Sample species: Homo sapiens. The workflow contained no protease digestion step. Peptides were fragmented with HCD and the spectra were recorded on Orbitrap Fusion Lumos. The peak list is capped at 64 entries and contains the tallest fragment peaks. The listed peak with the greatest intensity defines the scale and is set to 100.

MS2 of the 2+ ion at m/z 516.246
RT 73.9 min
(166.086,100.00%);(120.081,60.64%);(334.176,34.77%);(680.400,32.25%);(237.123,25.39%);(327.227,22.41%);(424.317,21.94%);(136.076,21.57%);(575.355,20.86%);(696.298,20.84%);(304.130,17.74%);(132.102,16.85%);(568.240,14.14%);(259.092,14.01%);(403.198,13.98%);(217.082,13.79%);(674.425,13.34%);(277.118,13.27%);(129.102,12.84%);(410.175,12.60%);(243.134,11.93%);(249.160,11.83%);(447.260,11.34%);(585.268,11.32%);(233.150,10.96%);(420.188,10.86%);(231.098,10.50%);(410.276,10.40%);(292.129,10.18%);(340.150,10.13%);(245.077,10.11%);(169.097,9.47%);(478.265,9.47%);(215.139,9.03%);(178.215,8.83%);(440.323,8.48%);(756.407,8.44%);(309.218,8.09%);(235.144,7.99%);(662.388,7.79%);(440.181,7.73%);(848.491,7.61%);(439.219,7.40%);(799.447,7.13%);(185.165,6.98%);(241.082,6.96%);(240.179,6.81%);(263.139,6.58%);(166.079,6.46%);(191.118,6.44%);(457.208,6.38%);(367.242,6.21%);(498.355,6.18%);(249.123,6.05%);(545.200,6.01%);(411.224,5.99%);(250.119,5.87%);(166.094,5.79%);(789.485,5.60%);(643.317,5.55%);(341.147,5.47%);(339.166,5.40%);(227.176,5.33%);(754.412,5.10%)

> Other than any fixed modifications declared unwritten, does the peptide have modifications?
No modifications to list.

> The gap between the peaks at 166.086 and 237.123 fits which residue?
The residue matching the gap of 71.037 is alanine (A), residue mass 71.037.

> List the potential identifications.
FEYQQVAF - secure, 99%

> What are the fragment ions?
y1 = 166.086, y2 = 237.123, b2 = 277.118, b3 = 440.181, b4 = 568.240, b5 = 696.298, a2 = 249.123, YQQ internal = 420.188, F immonium = 120.081, Y immonium = 136.076
Another precursor seems to contribute: EEVVKLPAF, 2+, precursor 516.29. Ions: b2 = 259.092, y3 = 334.176, y4 = 447.260, y5 = 575.355, y6 = 674.425